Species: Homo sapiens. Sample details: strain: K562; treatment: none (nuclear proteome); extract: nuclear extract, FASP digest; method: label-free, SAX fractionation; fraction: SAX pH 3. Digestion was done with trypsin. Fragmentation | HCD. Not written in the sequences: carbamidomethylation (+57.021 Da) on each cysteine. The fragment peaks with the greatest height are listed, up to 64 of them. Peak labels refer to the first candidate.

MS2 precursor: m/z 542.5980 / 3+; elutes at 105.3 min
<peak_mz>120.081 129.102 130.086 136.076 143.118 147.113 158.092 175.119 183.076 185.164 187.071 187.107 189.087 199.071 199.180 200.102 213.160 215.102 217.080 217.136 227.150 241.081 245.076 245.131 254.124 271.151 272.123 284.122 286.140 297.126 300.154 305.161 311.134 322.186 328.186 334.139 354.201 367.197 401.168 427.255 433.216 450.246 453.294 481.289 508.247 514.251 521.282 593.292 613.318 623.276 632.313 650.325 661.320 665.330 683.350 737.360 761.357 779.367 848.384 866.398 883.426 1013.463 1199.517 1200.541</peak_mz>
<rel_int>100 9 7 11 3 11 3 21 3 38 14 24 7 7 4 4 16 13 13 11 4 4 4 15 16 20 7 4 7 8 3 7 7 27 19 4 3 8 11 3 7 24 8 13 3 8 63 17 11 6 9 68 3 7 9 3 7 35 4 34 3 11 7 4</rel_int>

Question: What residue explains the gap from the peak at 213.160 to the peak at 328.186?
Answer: The difference is 115.026, which corresponds to aspartate (D), residue mass 115.027.

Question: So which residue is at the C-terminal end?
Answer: Arginine, i.e. R.

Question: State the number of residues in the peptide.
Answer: 14 residues in total.

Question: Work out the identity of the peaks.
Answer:
175.119	y(1) +R
322.186	y(2) +F
450.246	y(3) +Q
521.282	y(4) +A
650.325	y(5) +E
779.367	y(6) +E
866.398	y(7) +S
1013.463	y(8) +F
213.160	b(2) +LV
328.186	b(3) +D
427.255	b(4) +V
613.318	b(6) +GE
158.092	y(1)-NH3
305.161	y(2)-NH3
433.216	y(3)-NH3
632.313	y(5)-H2O
761.357	y(6)-H2O
848.384	y(7)-H2O
185.164	a(2)
187.071	internal GE
187.107	internal VD-CO
189.087	internal SE-CO
199.071	internal SE-H2O
200.102	internal AQ
215.102	internal VD
217.080	internal SE
272.123	internal DVG
286.140	internal VGE
334.139	internal GEF
401.168	internal DVGE
120.081	imm F

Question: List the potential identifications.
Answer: LVDVGEFSEEAQFR
Est. probability: 99%

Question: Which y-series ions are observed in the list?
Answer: y1, y2, y3, y4, y5, y6, y7 and y8.

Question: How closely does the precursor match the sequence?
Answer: The calculated m/z is 542.5984, so the error is -0.7 ppm.